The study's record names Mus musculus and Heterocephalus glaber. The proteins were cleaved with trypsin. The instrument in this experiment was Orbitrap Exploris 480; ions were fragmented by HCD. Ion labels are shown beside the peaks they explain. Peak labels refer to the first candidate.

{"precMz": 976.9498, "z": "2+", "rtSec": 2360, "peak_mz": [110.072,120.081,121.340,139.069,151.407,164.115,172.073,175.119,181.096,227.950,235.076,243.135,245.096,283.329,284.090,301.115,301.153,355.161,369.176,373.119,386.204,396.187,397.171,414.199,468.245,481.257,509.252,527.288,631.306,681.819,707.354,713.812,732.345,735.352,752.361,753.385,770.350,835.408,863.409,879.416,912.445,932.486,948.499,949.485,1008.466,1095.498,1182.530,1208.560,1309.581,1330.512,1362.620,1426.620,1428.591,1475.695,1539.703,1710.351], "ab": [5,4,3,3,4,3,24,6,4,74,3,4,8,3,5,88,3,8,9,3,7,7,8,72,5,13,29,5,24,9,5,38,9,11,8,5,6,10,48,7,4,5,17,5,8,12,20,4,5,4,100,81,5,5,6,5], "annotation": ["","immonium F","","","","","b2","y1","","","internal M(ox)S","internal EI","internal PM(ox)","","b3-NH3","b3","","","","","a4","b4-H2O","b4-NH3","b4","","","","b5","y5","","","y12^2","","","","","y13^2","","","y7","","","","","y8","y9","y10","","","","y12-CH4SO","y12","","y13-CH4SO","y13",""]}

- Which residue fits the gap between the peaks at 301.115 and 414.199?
  Difference 113.084, in line with leucine or isoleucine (L/I) (residue mass 113.084).

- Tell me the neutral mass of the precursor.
  A neutral mass of 1951.885 Da follows from (m/z − 1.00728) × 2.

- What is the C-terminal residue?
  Arginine, symbol R.

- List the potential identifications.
  NGEIIPM(ox)SSEFTPETER
Match confidence: confident